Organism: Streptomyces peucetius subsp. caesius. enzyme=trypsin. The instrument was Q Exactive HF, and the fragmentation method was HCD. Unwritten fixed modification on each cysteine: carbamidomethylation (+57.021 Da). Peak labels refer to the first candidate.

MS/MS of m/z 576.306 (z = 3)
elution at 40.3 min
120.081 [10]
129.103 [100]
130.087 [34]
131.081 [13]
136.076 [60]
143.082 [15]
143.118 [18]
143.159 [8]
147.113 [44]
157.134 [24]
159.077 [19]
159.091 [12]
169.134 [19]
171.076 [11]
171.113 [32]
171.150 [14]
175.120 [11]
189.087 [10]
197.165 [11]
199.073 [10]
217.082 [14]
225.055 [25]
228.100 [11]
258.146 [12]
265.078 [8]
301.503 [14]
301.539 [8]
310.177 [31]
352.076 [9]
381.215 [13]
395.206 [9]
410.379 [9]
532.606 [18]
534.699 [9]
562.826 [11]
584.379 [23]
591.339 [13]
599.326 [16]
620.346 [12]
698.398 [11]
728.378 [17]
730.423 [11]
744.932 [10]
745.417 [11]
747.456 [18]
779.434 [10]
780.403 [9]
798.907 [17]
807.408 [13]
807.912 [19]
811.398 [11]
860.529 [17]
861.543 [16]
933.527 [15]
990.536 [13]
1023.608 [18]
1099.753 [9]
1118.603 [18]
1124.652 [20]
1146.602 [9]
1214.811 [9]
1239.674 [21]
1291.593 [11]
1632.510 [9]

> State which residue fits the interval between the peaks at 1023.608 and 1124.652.
The gap comes to 101.044. The residue that fits is threonine (T), residue mass 101.048.

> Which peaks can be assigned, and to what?
y1: 147.11
y2: 310.18
y3: 381.22
y5: 591.34
y6: 747.46
y7: 860.53
y8: 1023.61
y9: 1124.65
y9^2: 562.83
y10: 1239.67
y10^2: 620.35
y12^2: 728.38
y14^2: 807.41
b2: 171.11
y1-H2O: 129.10
y1-NH3: 130.09
y6-NH3: 730.42
y14-NH3^2: 798.91
a2: 143.12
Y immonium: 136.08
y14^2 13C: 807.91

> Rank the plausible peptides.
1. IGTSEDTYIRPLAYK - near certain

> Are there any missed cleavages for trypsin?
No missed sites.

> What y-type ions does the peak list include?
y1, y2, y3, y5, y6, y7, y8, y9, y10, y12 and y14.

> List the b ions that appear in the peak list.
b2.